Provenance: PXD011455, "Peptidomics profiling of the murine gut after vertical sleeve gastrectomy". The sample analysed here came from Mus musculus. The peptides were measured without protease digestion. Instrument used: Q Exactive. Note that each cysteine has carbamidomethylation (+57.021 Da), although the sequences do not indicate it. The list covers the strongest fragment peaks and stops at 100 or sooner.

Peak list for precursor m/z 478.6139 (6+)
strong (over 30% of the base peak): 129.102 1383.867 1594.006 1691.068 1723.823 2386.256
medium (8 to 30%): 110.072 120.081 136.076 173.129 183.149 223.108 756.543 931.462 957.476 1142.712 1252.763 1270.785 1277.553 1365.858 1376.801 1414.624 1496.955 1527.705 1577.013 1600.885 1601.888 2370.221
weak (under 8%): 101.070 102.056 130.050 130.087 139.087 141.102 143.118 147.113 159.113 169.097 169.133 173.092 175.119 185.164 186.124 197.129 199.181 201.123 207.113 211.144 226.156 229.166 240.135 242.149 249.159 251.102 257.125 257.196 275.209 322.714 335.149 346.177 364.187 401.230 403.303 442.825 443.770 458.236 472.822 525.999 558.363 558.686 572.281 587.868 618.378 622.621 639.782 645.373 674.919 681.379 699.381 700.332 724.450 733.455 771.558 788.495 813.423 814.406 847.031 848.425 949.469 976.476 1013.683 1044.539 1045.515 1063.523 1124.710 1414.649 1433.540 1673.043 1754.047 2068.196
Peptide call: ISYLQREATNPPIIQEEKPKKKKK
Reliability: 99%
Calculated monoisotopic mass: 2865.6440 Da
Precursor mass error: -1.5 ppm
Explained intensity: 54%
Cleavages seen: 13 of 23
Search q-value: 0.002
Protein match: Protein disulfide-isomerase A3 (Pdia3, P27773)
Protein positions: 477-500
Organism: Mus musculus
Ions assigned: 1594.006 y13+ | 1691.068 y14+ | 129.102 y1-H2O+ | 1383.867 y11+ | 223.108 int SY-CO | 136.076 imm(Y) | 1270.785 y10+ | 1252.763 y10-H2O+ | 1496.955 y12+ | 756.543 y6+ | 183.149 int PI-CO | 1365.858 y11-H2O+ | 173.129 a2+ | 102.056 imm(E) | 1044.539 b9-H2O+ | 201.123 b2+ | 211.144 int PI | 1124.710 y9-H2O+ | 251.102 int SY | 1013.683 y8+ | 101.070 imm(Q) | 1673.043 y14-H2O+ | 147.113 y1+ | 257.196 y2-H2O+ | 130.087 y1-NH3+ | 226.156 int KP | 242.149 int LQ | 346.177 b3-H2O+ | 364.187 b3+ | 275.209 y2+ | 788.495 y13-H2O++ | 442.825 y7++ | 173.092 int AT | 458.236 int REAT | 403.303 y3+